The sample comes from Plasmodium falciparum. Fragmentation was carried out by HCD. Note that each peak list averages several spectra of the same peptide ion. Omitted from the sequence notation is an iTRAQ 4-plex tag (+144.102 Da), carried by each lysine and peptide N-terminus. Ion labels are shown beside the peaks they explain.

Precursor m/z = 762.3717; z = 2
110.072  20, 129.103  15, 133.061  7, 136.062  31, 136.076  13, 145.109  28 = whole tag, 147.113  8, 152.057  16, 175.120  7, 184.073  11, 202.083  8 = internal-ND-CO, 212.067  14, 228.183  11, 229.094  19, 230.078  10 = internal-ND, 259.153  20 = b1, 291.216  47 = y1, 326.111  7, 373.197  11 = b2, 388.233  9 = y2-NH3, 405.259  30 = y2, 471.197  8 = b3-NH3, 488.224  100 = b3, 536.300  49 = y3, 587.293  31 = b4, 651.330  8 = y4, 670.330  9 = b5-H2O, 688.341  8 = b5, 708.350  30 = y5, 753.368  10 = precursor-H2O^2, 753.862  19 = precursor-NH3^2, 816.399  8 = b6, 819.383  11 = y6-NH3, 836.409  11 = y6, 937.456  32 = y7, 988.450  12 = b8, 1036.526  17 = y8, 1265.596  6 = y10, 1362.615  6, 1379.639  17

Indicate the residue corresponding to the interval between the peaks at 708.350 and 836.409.
gap=128.059; residue=glutamine (Q); residue mass=128.059

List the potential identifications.
* NNDVTQGDMNK | 99%